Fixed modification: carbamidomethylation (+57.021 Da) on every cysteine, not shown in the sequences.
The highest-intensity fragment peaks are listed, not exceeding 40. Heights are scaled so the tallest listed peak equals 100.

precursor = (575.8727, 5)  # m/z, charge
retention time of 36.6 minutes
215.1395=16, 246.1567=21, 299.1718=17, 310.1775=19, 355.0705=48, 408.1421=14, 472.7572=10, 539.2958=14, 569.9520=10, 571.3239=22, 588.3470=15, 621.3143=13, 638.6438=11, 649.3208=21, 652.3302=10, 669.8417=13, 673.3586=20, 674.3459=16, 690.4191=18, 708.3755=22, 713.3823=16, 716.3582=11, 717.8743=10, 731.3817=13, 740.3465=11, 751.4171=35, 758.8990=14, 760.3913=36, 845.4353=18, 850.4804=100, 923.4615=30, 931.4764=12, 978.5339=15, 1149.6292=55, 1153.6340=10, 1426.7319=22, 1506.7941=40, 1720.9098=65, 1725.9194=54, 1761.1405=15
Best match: VNKEEEQEEEDGLDSSIVHHPIDAR
Confidence: 90%
Elemental formula: C119H187N35O48
Calculated mass: 2874.3268 Da
Protein match: Vitamin B6 transporter TPN1 (FCY23, Q59LX0)
Organism: Candida albicans
Precursor neutral mass: 2874.327 Da
Order not shown by the fragments: V1-D11, G12-I17, P21-D23, A24-R25
What each peak is: 708.3755: y6, 571.3239: y5, 246.1567: y2, 845.4353: y7, 758.8990: y14++, 472.7572: y8++

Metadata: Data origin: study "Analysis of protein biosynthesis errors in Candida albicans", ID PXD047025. In terms of species, the sample is from Candida albicans. Sample conditions: strain: T0; genotype: wild type; material: cells; medium: YPD; time: exponential phase (OD 1.0-1.5). The protein sample was treated with trypsin for digestion. Instrument: Q Exactive.